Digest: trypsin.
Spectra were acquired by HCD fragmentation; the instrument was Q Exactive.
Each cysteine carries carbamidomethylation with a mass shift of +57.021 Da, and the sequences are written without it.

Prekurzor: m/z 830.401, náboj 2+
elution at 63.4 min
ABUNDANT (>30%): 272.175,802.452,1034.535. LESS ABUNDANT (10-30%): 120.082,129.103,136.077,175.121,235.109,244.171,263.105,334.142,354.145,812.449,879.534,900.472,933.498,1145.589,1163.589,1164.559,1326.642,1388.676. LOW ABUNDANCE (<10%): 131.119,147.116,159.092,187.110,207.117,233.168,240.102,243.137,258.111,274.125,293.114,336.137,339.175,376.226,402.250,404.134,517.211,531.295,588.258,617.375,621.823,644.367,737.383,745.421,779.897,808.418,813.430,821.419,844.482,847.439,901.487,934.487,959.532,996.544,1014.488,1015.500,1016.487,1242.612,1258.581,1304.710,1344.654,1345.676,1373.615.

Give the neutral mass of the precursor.
From (m/z − 1.00728) × 2 we get 1658.787 Da.

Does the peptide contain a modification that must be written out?
No modification to report.

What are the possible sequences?
DFAYETMGTIEVQR
P(correct): 99%

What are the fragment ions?
175.121: y1
402.250: y3
531.295: y4
644.367: y5
745.421: y6
802.452: y7
933.498: y8
1034.535: y9
1163.589: y10
1326.642: y11
263.105: b2
334.142: b3
1145.589: y10-H2O
235.109: a2
120.082: imm. F
136.077: imm. Y

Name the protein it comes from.
Mitochondrial import receptor subunit TOM70 (TOMM70, O94826), residues 545 to 558.

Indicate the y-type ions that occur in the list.
y1, y3, y4, y5, y6, y7, y8, y9, y10 and y11.

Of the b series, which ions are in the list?
b2 and b3.

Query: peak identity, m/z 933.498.
That's y8 at m/z 933.498, in other words the last 8 residues (MGTIEVQR), charge 1+.